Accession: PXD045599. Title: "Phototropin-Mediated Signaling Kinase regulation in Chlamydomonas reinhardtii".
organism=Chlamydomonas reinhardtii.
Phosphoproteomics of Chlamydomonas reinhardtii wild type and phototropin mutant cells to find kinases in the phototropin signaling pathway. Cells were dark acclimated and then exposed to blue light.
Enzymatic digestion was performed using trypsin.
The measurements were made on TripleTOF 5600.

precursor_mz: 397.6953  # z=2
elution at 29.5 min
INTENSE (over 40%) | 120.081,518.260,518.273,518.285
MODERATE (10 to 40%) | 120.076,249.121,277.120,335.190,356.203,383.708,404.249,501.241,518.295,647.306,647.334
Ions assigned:
* 120.081 = immonium F
* 249.121 = a2
* 277.120 = b2
* 501.241 = y5-NH3
* 518.273 = y5
* 647.306 = y6
Interpretation: FENGTAR [0.85] or other [0.15]
Modifications: none
Chemical formula: C33H51N11O12
Calculated monoisotopic mass: 793.3719 Da
Precursor mass error: +5.3 ppm
Share of listed intensity explained: 50%
Bond coverage: 2 of 6
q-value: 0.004
Source protein: Uncharacterized protein (CHLRE_13g571500v5, A8HSH7)
Residues: 133-139
Organism: Chlamydomonas reinhardtii